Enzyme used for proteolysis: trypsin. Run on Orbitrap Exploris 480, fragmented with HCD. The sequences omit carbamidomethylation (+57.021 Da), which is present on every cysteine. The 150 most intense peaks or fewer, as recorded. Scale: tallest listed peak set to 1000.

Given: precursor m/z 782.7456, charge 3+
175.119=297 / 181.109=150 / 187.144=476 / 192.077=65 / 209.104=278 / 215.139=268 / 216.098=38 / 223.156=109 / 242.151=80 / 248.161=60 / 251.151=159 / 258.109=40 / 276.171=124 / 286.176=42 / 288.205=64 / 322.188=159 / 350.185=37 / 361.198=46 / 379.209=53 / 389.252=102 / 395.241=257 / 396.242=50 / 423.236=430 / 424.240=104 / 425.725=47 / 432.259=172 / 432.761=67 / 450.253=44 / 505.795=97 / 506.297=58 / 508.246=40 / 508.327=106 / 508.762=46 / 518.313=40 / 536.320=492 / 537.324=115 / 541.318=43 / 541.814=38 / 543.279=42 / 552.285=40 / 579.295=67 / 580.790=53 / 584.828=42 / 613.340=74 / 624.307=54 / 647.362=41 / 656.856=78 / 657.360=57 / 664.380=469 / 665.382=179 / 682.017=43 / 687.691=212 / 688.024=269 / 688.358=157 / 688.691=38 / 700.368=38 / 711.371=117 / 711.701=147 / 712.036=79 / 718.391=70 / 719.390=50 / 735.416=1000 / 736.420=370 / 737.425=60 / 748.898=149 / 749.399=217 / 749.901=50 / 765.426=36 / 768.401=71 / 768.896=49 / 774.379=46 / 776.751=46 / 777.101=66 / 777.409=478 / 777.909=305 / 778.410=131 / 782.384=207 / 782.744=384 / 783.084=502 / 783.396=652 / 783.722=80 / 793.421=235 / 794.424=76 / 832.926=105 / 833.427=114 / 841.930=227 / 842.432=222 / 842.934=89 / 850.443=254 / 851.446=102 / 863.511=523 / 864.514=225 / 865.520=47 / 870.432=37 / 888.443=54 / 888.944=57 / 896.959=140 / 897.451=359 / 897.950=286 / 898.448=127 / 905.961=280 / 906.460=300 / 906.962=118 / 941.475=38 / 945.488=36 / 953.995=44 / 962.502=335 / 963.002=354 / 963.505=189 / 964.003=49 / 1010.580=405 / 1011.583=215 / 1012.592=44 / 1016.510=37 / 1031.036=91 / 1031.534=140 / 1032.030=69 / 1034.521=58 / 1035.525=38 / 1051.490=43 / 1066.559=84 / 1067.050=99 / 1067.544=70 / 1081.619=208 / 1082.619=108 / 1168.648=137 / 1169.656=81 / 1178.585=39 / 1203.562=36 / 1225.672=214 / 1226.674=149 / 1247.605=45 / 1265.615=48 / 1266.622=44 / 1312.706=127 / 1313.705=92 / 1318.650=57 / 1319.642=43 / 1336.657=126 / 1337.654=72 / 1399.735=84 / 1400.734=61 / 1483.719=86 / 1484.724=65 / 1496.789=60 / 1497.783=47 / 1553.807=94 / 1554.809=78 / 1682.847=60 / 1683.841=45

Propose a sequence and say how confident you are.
{"TLAHLQEGPSSGSAFKAQFTIR": "very high, 99%"}

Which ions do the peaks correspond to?
y1 at 175.119; int AH-CO at 181.109; a2 at 187.144; int AH at 209.104; b2 at 215.139; int GSA at 216.098; int HL-CO at 223.156; int LQ at 242.151; int HL at 251.151; int QE at 258.109; int FK at 276.171; b3 at 286.176; y2 at 288.205; int LAH at 322.188; int HLQ at 379.209; y3 at 389.252; a4 at 395.241; a4 13C at 396.242; b4 at 423.236; b4 13C at 424.240; b8 2+ at 425.725; y7 2+ at 432.259; y7 2+ 13C at 432.761; y8 2+ at 505.795; y8 2+ 13C at 506.297; a5 at 508.327; b10-H2O 2+ at 508.762; b5-H2O at 518.313; b5 at 536.320; b5 13C at 537.324; y9 2+ at 541.318; y9 2+ 13C at 541.814; b11-H2O 2+ at 552.285; b12-H2O 2+ at 580.790; y10 2+ at 584.828; y11 2+ at 613.340; b13-H2O 2+ at 624.307; y12 2+ at 656.856; y12 2+ 13C at 657.360; b6 at 664.380; b6 13C at 665.382; y19 3+ at 687.691; y19 3+ 13C at 688.024; y19 3+ 13C2 at 688.358; y19 3+ 13C3 at 688.691; y13 2+ at 700.368; y20 3+ at 711.371; y20 3+ 13C at 711.701; y20 3+ 13C2 at 712.036; y6-NH3 at 718.391; y6-NH3 13C at 719.390; y6 at 735.416; y6 13C at 736.420; y6 13C2 at 737.425; y14 2+ at 748.898; y14 2+ 13C at 749.399; y14 2+ 13C2 at 749.901; a7 at 765.426; y15-H2O 2+ at 768.401; precursor-H2O 3+ at 776.751; y15 2+ at 777.409; y15 2+ 13C at 777.909; y15 2+ 13C2 at 778.410; precursor 3+ at 782.744; precursor 3+ 13C at 783.084; b7 at 793.421; b7 13C at 794.424; b17-H2O 2+ at 832.926; b17-H2O 2+ 13C at 833.427; b17 2+ at 841.930; b17 2+ 13C at 842.432; b17 2+ 13C2 at 842.934; b8 at 850.443; b8 13C at 851.446; y7 at 863.511; y7 13C at 864.514; y7 13C2 at 865.520; b18-H2O 2+ at 896.959; b18-NH3 2+ at 897.451; b18-NH3 2+ 13C at 897.950; b18-NH3 2+ 13C2 at 898.448; b18 2+ at 905.961; b18 2+ 13C at 906.460; b18 2+ 13C2 at 906.962; y18-NH3 2+ at 953.995; y18 2+ at 962.502; y18 2+ 13C at 963.002; y18 2+ 13C2 at 963.505; y18 2+ 13C3 at 964.003; y8 at 1010.580; y8 13C at 1011.583; y8 13C2 at 1012.592; b10-H2O at 1016.510; y19 2+ at 1031.036; y19 2+ 13C at 1031.534; y19 2+ 13C2 at 1032.030; b10 at 1034.521; b10 13C at 1035.525; y20 2+ at 1066.559; y9 at 1081.619; y9 13C at 1082.619; y10 at 1168.648; y10 13C at 1169.656; b12 at 1178.585; y11 at 1225.672; y11 13C at 1226.674; b13-H2O at 1247.605; b13 at 1265.615; b13 13C at 1266.622; y12 at 1312.706; y12 13C at 1313.705; b14-H2O at 1318.650; b14-H2O 13C at 1319.642; b14 at 1336.657; b14 13C at 1337.654; y13 at 1399.735; y13 13C at 1400.734; b15 at 1483.719; b15 13C at 1484.724; y14 at 1496.789; y14 13C at 1497.783; y15 at 1553.807; y15 13C at 1554.809; b17 at 1682.847; b17 13C at 1683.841